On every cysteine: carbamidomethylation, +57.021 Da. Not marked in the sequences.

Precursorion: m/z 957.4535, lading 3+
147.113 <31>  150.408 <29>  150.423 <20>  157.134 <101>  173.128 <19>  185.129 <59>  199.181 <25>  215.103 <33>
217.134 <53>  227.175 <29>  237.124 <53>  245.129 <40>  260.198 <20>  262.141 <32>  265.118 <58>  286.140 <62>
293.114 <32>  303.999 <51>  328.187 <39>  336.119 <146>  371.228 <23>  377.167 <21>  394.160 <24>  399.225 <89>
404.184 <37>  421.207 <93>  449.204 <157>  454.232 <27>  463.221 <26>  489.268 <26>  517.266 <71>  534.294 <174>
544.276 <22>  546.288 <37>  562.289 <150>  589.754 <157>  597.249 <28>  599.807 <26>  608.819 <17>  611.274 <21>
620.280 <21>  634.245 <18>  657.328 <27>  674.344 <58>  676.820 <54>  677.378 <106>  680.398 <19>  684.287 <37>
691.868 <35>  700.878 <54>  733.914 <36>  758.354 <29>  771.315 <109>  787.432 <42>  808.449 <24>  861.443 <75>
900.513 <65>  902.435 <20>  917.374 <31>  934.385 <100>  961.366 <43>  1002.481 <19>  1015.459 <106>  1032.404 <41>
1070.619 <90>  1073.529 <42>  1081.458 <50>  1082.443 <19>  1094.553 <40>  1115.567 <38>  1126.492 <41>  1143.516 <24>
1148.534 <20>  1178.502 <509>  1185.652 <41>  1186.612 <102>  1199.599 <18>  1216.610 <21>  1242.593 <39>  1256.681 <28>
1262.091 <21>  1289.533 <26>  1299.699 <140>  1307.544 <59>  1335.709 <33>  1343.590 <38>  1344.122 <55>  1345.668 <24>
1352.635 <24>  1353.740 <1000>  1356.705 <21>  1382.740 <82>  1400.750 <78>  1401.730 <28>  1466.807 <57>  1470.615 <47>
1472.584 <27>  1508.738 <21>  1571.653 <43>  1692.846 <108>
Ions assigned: 147.113: y1, 157.134: a2, 185.129: b2, 262.141: y2, 336.119: int(GYD), 377.167: y3, 394.160: int(TYE), 463.221: b4, 589.754: y10²⁺, 597.249: y5, 684.287: y6, 691.868: b12-H2O²⁺, 700.878: b12²⁺, 771.315: y7, 861.443: b7, 934.385: y8, 1073.529: b9, 1081.458: y9, 1178.502: y10, 1186.612: b10, 1262.091: y21²⁺, 1289.533: y11-H2O, 1299.699: b11, 1307.544: y11, 1382.740: b12-H2O, 1400.750: b12, 1470.615: y12, 1571.653: y13, 1692.846: b14
ID: AIYDIERPDLITYEPFYSSGYDDK
Estimated probability: 99%
Modified residues: none
Chemical formula: C132H188N28O44
Monoisotopic mass: 2869.3334 Da
Error: +1.8 ppm
Bond coverage: 18 of 23
Protein: Actin binding LIM protein 1 (ABLIM1, A0A3Q1MQ81)
Residues: 410-433
Observed mass: 2869.339 Da

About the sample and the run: The sample analysed here came from Bos taurus. Conditions of this sample: material: testes parenchyma. The enzyme used for digestion was trypsin. The measurements used Q Exactive as the mass spectrometer and HCD for fragmentation.